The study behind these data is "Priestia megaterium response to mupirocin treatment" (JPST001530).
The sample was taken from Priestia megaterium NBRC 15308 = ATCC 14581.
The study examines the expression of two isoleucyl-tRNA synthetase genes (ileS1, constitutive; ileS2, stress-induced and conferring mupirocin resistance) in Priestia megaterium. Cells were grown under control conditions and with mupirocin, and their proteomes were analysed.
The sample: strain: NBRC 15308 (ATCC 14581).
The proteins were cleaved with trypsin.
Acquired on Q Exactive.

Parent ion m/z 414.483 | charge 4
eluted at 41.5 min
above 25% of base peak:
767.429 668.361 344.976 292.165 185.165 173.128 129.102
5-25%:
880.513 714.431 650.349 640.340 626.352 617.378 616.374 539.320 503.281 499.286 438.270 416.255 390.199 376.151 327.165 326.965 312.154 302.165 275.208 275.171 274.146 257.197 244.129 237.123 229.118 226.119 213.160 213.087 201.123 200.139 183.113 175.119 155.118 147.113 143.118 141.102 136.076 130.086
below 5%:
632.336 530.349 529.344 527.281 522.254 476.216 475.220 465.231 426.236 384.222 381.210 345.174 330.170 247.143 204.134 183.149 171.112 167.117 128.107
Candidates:
  MDKTVTVLVETYKK 0.99
Modified residues: none; Matched intensity: 36%; Cleavages seen: 8 of 13; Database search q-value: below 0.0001; Order taken from the database: M1-T4, V5-V7
Marked peaks:
129.102: y1-H2O
130.086: y1-NH3
136.076: imm(Y)
147.113: y1
257.197: y2-H2O
275.208: y2
327.165: DKT-H2O internal
345.174: DKT internal
384.222: y6²⁺
438.270: y3
476.216: b4
522.254: ETYK internal
539.320: y4
650.349: y5-H2O
668.361: y5
767.429: y6
880.513: y7